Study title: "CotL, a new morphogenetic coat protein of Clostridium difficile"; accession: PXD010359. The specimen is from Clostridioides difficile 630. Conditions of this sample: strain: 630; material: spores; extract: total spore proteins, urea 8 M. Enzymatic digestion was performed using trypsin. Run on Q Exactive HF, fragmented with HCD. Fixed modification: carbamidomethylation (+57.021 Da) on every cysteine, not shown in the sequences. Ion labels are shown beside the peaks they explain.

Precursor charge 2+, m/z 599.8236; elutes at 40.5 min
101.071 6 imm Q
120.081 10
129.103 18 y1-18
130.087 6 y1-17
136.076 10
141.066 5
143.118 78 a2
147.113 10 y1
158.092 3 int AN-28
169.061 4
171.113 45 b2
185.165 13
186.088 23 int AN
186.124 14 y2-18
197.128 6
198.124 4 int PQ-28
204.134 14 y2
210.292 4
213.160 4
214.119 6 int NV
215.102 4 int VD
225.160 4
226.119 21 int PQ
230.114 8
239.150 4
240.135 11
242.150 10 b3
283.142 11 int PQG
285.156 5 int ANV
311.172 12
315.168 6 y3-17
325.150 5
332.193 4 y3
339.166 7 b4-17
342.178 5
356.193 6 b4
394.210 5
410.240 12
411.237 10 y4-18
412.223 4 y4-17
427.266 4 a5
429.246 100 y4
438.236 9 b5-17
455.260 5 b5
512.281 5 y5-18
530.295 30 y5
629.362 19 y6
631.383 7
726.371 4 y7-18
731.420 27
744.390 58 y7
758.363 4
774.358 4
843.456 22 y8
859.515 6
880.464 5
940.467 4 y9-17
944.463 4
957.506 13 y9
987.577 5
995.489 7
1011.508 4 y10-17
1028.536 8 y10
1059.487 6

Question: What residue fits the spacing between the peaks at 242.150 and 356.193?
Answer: Taking the difference yields 114.043, in agreement with asparagine (N), residue mass 114.043.

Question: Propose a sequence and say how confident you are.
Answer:
1) GLANVDVTPQGK	0.99

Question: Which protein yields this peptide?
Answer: 6-phospho-beta-glucosidase, bglA3 (bglA3, Q184T3), residues 28 to 39.

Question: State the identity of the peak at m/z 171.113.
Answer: m/z 171.113 = b2; the first 2 residues (GL), charge 1+.

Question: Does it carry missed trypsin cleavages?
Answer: None were missed.